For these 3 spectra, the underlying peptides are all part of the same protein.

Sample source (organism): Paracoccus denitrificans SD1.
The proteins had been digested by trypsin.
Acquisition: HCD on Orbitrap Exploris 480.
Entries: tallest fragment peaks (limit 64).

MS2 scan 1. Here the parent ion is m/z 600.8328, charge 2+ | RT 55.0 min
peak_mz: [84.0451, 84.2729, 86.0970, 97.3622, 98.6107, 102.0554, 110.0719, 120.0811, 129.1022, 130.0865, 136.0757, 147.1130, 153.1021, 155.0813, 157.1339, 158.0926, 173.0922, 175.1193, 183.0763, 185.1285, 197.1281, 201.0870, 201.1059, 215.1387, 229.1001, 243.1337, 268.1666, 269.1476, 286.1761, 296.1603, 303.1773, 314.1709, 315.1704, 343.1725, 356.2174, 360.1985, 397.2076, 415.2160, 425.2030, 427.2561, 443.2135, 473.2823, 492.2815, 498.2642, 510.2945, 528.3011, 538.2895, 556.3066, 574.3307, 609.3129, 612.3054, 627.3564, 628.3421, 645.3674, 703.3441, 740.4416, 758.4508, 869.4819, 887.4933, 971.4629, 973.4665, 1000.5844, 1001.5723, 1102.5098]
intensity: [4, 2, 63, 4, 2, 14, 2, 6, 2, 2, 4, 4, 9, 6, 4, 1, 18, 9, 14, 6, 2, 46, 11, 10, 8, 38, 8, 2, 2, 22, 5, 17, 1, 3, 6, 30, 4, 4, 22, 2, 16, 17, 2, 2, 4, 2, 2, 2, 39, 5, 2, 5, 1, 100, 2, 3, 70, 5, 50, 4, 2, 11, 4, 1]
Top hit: EALEIATLGGAR
Probability correct: 0.99
Peak assignments: 84.0451 = imm. E-H2O; 86.0970 = imm. L/I; 102.0554 = a_1; 157.1339 = AL-CO internal; 158.0926 = y_1-NH3; 173.0922 = a_2; 175.1193 = y_1; 183.0763 = b_2-H2O; 185.1285 = AL internal; 197.1281 = TL-H2O internal; 201.0870 = b_2; 215.1387 = TL internal; 243.1337 = LE internal; 286.1761 = a_3; 296.1603 = b_3-H2O; 303.1773 = y_3; 314.1709 = b_3; 343.1725 = y_4-NH3; 356.2174 = LEI internal; 360.1985 = y_4; 415.2160 = a_4; 425.2030 = b_4-H2O; 427.2561 = ALEI internal; 443.2135 = b_4; 473.2823 = y_5; 492.2815 = y_10-NH3++; 538.2895 = b_5-H2O; 574.3307 = y_6; 627.3564 = y_7-H2O; 628.3421 = y_7-NH3; 645.3674 = y_7; 740.4416 = y_8-H2O; 758.4508 = y_8; 869.4819 = y_9-H2O; 887.4933 = y_9; 1000.5844 = y_10

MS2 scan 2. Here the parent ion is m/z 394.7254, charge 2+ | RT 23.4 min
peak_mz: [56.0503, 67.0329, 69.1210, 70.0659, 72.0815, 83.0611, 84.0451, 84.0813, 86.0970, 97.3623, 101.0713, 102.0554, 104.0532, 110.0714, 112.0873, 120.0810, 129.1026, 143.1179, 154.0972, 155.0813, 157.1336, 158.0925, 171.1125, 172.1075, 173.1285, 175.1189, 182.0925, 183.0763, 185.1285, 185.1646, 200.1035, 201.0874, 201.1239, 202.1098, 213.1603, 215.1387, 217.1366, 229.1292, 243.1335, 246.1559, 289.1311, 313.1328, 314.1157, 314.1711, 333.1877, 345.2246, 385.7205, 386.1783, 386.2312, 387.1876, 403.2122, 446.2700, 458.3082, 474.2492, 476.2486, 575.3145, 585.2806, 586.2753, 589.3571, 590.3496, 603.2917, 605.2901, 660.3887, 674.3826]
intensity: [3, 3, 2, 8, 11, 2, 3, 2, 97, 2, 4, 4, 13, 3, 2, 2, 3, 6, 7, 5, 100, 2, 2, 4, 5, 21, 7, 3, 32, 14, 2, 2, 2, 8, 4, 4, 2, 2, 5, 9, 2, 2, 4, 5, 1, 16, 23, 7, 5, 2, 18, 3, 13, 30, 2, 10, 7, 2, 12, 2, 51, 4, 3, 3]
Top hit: QAMLVAR
Probability correct: 0.99
Peak assignments: 72.0815 = imm. V; 84.0451 = imm. Q-NH3; 86.0970 = imm. L/I; 101.0713 = a_1; 104.0532 = imm. M; 112.0873 = imm. R-NH3; 158.0925 = y_1-NH3; 172.1075 = a_2; 175.1189 = y_1; 182.0925 = b_2-H2O; 183.0763 = b_2-NH3; 200.1035 = b_2; 229.1292 = y_2-NH3; 246.1559 = y_2; 313.1328 = b_3-H2O; 314.1157 = b_3-NH3; 345.2246 = y_3; 385.7205 = prec-H2O++; 458.3082 = y_4; 660.3887 = y_6
Likely co-fragmented peptide: ALEAPMR, 2+, precursor 394.21. Ions: 185.1285 = b_2; 314.1711 = b_3; 403.2122 = y_3; 474.2492 = y_4; 603.2917 = y_5

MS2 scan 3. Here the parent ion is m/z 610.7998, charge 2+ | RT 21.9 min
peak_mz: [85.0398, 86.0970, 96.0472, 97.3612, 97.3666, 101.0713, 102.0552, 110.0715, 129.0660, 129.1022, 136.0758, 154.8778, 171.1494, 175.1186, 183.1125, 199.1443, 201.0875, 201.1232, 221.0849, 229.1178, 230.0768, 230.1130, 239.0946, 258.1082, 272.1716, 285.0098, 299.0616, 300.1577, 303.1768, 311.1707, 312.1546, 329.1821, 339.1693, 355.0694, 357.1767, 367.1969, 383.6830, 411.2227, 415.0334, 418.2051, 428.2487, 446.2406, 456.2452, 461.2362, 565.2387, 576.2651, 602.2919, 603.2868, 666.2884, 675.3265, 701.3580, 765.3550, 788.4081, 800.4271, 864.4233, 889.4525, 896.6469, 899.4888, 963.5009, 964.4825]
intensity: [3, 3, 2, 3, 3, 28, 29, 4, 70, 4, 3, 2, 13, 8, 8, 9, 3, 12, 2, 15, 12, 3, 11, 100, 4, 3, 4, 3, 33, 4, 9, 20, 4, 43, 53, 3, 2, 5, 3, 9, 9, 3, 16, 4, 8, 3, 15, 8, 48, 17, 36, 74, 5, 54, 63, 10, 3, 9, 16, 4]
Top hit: GAEVVVTM[Oxidation]DGAR
Probability correct: 0.99
Peak assignments: 101.0713 = a_2; 102.0552 = imm. E; 129.0660 = b_2; 171.1494 = VV-CO internal; 175.1186 = y_1; 183.1125 = VT-H2O internal; 199.1443 = VV internal; 201.0875 = AE internal; 201.1232 = VT internal; 229.1178 = EV internal; 230.1130 = a_3; 258.1082 = b_3; 300.1577 = AEV internal; 303.1768 = y_3; 329.1821 = a_4; 339.1693 = b_4-H2O; 357.1767 = b_4; 418.2051 = y_4; 428.2487 = a_5; 456.2452 = b_5; 565.2387 = y_5; 602.2919 = prec-NH3++; 666.2884 = y_6; 701.3580 = y_7-CH4SO; 765.3550 = y_7; 800.4271 = y_8-CH4SO; 864.4233 = y_8; 899.4888 = y_9-CH4SO; 963.5009 = y_9

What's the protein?
Amidohydrolase (Pden_3916, A1B8Y8).

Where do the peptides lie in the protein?
GAEVVVTMDGAR (9-20), QAMLVAR (335-341), EALEIATLGGAR (353-364).

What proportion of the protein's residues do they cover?
7% coverage, from 31 of 447 residues.